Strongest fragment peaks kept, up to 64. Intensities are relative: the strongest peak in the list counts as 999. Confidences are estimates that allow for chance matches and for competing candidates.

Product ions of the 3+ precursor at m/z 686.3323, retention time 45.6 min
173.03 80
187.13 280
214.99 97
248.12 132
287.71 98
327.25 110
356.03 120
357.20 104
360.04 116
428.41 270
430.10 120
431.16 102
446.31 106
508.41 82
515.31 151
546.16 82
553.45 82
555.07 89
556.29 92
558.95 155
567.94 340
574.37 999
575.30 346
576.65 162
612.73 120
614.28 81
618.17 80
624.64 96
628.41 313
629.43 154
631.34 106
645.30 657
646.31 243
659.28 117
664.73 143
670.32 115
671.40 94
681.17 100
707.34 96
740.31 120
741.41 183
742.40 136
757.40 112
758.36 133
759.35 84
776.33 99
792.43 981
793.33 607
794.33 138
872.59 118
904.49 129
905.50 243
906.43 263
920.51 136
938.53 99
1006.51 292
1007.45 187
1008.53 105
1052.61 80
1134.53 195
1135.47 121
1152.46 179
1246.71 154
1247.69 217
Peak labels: 248.12 (y2), 574.37 (y5), 287.71 (y5^2), 645.30 (y6), 792.43 (y7), 905.50 (y8), 1006.51 (y9), 446.31 (b5), 631.34 (b7), 938.53 (b10), 1152.46 (b12), 556.29 (y5-H2O), 614.28 (b7-NH3), 670.32 (b8-H2O), 757.40 (b9-H2O), 1134.53 (b12-H2O), 567.94 (b12-H2O^2), 575.30 (y5 iso1), 646.31 (y6 iso1), 793.33 (y7 iso1), 1007.45 (y9 iso1), 1135.47 (b12-H2O iso1)
Match: AADTSNAGSYITLFAPNDTK
Match confidence: probable
Alternative assignments: n/a
Monoisotopic mass: 2055.9749 Da; Share of listed intensity explained: 53%; Backbone bonds with an ion: 9 of 19; Source protein: Uncharacterized protein (Ccel_2529, B8I692); Protein positions: 627-646; Observed mass: 2055.975 Da; Residues whose order the peaks leave open: A1-S5, N6-A7, G8-Y10, P16-D18, T19-K20

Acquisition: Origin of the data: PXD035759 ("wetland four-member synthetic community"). Experimental condition: organism: Ruminiclostridium cellulolyticum + Desulfovibrio vulgaris + Methanospirillum hungatei + Methanosaeta concilii; strain: H10 + Hildenborough + JF-1 + GP6; material: cells (quad-culture cell pellet); medium: modified VM medium with 10 g/L cellulose. Proteolysis: trypsin. Instrument used: LTQ Orbitrap Elite. Fragmentation used: HCD. MS2 resolution: low (0.5 m/z tolerance).